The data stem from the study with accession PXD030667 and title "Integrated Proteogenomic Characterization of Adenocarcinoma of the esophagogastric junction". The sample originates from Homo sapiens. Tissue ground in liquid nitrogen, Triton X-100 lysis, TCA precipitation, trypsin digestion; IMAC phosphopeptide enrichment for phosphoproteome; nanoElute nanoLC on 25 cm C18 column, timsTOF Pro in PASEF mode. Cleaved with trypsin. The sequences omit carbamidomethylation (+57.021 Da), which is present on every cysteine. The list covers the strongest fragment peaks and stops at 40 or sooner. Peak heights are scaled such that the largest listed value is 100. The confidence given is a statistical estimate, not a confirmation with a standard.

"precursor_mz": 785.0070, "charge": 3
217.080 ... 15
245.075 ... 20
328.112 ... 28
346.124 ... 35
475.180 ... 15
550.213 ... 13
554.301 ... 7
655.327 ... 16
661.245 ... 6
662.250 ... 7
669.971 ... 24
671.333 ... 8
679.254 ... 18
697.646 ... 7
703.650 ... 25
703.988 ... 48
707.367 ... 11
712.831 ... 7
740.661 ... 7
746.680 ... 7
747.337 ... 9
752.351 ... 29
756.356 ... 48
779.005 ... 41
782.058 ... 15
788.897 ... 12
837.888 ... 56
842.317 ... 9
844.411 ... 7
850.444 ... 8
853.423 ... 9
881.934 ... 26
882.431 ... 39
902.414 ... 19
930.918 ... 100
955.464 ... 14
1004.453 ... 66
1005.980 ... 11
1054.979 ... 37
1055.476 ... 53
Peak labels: 850.444 (y7) | 554.301 (y9 2+) | 655.327 (y11 2+) | 712.831 (y12 2+) | 756.356 (y13 2+) | 837.888 (y14 2+) | 902.414 (y15 2+) | 930.918 (y16 2+) | 1004.453 (y17 2+) | 669.971 (y17 3+) | 1054.979 (y18 2+) | 703.650 (y18 3+) | 245.075 (b2) | 346.124 (b3) | 550.213 (b5) | 679.254 (b6) | 842.317 (b7) | 707.367 (y13-H3PO4 2+) | 788.897 (y14-H3PO4 2+) | 853.423 (y15-H3PO4 2+) | 881.934 (y16-H3PO4 2+) | 955.464 (y17-H3PO4 2+) | 1005.980 (y18-H3PO4 2+) | 328.112 (b3-H2O) | 475.180 (b4-H2O) | 661.245 (b6-H2O) | 217.080 (a2) | 752.351 (precursor-H3PO4 3+) | 779.005 (precursor-H2O 3+) | 703.988 (y18 3+ isotope) | 882.431 (y16-H3PO4 2+ isotope) | 1055.476 (y18 2+ isotope)
Peptide matches: {"DETFGEYSDSDEKPLKGS(ph)LR": "90%", "DETFGEYSDS(ph)DEKPLKGSLR": "5%"}
The fragments leave the site open.
PTMs: phosphorylation on S18
Molecular formula: C97H150N25O41P
Error: -7.1 ppm
Matched intensity: 93%
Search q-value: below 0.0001
Organism: Homo sapiens
Measured neutral mass: 2351.999 Da
Residues whose order the peaks leave open: D1-E2, S10-D11, E12-K13, P14-R20